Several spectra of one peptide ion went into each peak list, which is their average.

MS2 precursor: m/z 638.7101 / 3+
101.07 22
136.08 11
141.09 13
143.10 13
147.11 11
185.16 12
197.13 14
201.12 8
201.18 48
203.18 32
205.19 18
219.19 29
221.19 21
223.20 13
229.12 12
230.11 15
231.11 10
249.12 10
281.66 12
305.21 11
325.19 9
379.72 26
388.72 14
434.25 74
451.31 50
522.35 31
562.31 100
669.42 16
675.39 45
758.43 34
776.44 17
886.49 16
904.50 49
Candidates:
1) (+304.21)-EQLTQLVEFAK(+304.21) (0.99)
Molecular formula: C73[13C]14H144N20[15N]2O25
Theoretical neutral mass: 1913.1083 Da
Explained intensity: 61%
Protein: LL-diaminopimelate aminotransferase, chloroplastic (DAP, Q93ZN9)
Position in protein: 253-263
Protein's organism: Arabidopsis thaliana
Fragment ions:
mz,ion
451.31,y1
522.35,y2
669.42,y3
434.25,b1
562.31,b2
675.39,b3
776.44,b4
904.50,b5
758.43,b4-H2O
886.49,b5-H2O
201.12,internal-VE-CO
229.12,internal-VE
230.11,internal-TQ
101.07,Q immonium
305.21,whole tag

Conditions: Material from Arabidopsis thaliana was analysed. Note that fragmentation was by HCD.